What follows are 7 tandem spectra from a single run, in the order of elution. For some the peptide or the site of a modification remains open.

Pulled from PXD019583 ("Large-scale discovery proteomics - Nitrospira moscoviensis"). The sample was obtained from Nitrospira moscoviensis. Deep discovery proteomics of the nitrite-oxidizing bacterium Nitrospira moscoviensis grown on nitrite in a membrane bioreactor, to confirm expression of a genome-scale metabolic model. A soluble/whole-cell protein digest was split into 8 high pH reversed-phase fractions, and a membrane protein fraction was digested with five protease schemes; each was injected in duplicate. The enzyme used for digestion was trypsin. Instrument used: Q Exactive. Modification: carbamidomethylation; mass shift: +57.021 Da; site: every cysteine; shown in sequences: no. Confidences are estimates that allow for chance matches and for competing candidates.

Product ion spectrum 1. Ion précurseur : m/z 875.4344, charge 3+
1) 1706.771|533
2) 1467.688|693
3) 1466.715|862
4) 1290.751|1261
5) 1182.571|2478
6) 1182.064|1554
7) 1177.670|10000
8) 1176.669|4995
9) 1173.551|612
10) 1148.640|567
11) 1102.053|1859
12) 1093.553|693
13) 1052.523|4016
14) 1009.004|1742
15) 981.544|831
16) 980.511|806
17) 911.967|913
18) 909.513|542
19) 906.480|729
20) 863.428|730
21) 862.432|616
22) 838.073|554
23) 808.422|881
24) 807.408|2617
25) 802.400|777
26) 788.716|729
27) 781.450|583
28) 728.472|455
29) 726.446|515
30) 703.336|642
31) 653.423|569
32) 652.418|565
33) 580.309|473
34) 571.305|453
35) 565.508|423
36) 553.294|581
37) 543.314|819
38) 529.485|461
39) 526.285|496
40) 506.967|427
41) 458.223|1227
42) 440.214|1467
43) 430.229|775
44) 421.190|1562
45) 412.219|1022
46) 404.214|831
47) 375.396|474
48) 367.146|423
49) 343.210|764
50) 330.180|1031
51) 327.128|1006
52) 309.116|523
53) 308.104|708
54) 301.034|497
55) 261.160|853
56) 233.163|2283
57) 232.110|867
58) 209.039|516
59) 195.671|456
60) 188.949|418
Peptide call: IFCVSGHVTRPGNYEVPMGVTFR picked at isotope +1 90%
Assignments: y19(2+) (1052.523) | y7 (807.408) | y21(2+) 13C (1182.571) | a2 (233.163) | y20(2+) (1102.053) | y18(2+) (1009.004) | b3 (421.190) | y21(2+) (1182.064) | y16(2+) (911.967) | y13 (1466.715) | b2 (261.160) | y7(2+) (404.214) | y17(2+) (980.511) | y8 (906.480) | y20-17(2+) (1093.553) | y15(2+) (862.432) | y21-17(2+) (1173.551)

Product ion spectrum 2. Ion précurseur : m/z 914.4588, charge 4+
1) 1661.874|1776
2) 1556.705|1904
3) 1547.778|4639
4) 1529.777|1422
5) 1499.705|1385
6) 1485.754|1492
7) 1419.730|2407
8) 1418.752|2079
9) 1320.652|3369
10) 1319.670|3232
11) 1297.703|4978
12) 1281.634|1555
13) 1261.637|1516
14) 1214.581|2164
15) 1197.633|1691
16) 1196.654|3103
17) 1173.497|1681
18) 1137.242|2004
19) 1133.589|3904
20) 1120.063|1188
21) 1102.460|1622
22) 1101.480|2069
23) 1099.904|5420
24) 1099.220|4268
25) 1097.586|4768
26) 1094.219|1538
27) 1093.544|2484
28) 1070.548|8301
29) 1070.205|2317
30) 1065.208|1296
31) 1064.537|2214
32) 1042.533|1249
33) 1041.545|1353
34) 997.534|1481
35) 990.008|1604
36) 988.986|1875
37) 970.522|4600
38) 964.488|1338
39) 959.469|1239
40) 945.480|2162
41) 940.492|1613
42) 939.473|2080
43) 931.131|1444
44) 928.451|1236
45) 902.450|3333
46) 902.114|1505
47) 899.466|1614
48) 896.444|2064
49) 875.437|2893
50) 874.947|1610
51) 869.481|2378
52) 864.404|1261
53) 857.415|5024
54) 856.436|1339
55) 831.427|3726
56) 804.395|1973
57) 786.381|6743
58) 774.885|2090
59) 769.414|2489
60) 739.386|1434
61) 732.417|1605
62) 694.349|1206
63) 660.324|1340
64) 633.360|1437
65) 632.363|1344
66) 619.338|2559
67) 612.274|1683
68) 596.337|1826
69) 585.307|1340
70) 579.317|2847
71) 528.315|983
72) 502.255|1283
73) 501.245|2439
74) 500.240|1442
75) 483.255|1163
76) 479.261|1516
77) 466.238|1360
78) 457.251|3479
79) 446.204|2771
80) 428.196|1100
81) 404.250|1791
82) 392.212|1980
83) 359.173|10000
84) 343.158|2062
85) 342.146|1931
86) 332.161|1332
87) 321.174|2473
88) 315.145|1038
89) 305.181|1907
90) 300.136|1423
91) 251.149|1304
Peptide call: NMLSPAANFQARPTKNDHIEVWYTHLNLASSK picked at isotope +1 80%
Assignments: b3 (359.173) | y28(3+) 13C (1070.548) | y13 (1547.778) | y9 (970.522) | y29(3+) (1099.220) | y10 (1133.589) | y11 (1319.670) | b4 (446.204) | y6 (619.338) | y3 (321.174) | int. PAANF (501.245) | y8 (869.481) | y28(3+) (1070.205) | y4 (392.212) | b3-17 (342.146) | y15(2+) (899.466) | y7 (732.417) | int. HIEV (479.261) | y13-18 (1529.777) | int. THLN (466.238) | int. MLS (332.161) | y19-17(2+) (1120.063) | b4-18 (428.196)

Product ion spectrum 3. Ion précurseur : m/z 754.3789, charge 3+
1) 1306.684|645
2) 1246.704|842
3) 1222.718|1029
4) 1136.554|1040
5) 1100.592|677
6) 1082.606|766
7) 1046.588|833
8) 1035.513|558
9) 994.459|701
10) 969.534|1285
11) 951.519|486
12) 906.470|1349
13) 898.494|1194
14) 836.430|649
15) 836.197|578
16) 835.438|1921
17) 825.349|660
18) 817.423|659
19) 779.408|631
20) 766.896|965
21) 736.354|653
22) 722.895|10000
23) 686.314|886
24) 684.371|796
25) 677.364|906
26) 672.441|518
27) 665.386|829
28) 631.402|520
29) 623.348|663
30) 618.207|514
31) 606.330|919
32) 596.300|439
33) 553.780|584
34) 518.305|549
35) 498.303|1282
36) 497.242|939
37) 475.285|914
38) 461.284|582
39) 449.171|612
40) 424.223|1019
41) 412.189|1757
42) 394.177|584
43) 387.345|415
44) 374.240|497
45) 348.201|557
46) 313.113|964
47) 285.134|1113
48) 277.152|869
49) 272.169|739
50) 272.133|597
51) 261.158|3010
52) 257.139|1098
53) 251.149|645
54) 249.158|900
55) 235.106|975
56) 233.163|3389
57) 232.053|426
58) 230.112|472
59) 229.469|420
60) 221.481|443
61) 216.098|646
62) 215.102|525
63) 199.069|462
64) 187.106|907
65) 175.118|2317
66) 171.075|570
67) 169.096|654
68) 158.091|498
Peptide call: QSDYPLHIGITEAGTAMTGAVK picked at isotope +1 90%
Assignments: y9 (835.438) | b7-18(2+) (412.189) | y10 (906.470) | y12 (1136.554) | b3-18 (313.113) | b9-18(2+) (497.242) | y6 (606.330) | y5 (475.285) | y7 (677.364) | b6-18 (686.314) | b9-17 (994.459) | y9-18 (817.423) | b2 (216.098) | y14 (1306.684) | b10-18(2+) (553.780) | int. PLHI (461.284) | y11 (1035.513) | int. PLH (348.201) | int. PLHIG (518.305) | y4 (374.240) | int. AGT (230.112) | b2-17 (199.069)

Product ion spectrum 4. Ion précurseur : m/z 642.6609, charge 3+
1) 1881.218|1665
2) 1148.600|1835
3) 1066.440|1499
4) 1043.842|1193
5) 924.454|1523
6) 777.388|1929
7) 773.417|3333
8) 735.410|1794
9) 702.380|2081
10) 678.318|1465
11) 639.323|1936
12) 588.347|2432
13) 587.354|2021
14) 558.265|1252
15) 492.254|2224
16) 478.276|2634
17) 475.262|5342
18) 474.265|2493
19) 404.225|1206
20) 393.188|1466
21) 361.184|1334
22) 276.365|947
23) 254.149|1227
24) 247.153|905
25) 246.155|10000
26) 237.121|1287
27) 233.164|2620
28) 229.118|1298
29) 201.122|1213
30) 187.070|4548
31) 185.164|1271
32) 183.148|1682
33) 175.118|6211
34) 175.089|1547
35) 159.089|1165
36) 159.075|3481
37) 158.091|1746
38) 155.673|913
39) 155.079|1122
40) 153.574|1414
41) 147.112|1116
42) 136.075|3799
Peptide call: DAVPSHAVFVEADLLDAR picked at isotope +1 99%
Assignments: y2 (246.155) | y1 (175.118) | b2 (187.070) | a2 (159.075) | y7 (773.417) | y4 (474.265) | y9-18(2+) (492.254) | y6 (702.380) | y5 (587.354) | int. PSHAVF (639.323) | b8 (777.388) | y10 (1148.600) | y1-17 (158.091) | b9 (924.454) | int. PSHA (393.188) | b7 (678.318) | y3 (361.184) | int. VE (229.118) | int. VE-28 (201.122)

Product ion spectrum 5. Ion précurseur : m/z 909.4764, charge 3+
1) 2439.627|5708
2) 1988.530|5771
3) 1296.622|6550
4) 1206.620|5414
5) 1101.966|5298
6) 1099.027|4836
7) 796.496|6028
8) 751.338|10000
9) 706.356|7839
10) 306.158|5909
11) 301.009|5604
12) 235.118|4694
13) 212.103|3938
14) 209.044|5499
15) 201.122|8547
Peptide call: SILNVLRPHLSQAYNNAQAVTEMR picked at isotope +1 85%
Assignments: b2 (201.122) | y6 (706.356) | y11 (1296.622) | b7 (796.496) | y2 (306.158) | y21(2+) (1206.620) | int. PH (235.118)

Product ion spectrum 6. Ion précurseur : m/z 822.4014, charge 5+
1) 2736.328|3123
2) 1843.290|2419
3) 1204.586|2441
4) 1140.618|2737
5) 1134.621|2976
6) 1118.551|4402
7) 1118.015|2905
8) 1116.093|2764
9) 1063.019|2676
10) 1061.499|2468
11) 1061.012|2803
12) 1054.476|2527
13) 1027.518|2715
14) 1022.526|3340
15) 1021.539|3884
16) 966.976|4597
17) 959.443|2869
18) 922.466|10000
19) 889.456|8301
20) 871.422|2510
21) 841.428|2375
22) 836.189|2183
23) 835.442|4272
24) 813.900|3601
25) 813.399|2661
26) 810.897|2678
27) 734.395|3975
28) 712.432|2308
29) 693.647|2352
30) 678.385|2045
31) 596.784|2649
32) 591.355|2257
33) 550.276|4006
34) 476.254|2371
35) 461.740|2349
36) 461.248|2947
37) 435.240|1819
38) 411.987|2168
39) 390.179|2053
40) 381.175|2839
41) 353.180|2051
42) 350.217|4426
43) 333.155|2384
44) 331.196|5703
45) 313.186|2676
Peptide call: LFSQGFNAPPGEIYCGTEAHKGELGFYIVSTGGGKPYR picked at isotope +3 55%
Assignments: y9 (922.466) | y8 (835.442) | y7 (734.395) | y10 (1021.539) | y11 (1134.621) | int. PPGE (381.175) | int. QGF (333.155) | b4 (476.254) | y9(2+) (461.740) | int. GFNA (390.179) | y3 (435.240)

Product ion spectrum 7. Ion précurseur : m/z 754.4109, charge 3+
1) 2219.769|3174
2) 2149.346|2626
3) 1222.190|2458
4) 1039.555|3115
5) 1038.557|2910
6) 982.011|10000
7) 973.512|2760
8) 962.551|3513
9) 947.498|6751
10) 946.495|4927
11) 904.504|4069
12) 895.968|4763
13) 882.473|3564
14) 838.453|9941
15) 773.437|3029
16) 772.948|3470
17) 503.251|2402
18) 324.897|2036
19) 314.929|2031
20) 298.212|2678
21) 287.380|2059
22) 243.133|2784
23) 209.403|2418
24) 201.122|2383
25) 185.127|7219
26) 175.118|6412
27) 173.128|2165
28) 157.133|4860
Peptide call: LAIATDMGELKRPFAGIMAVR picked at isotope +1 90%
Assignments: y18(2+) (982.011) | y15(2+) (838.453) | b2 (185.127) | y1 (175.118) | y17(2+) (946.495) | a2 (157.133) | y16(2+) (895.968) | y19(2+) (1038.557) | int. EL (243.133) | y18-17(2+) (973.512) | b3 (298.212)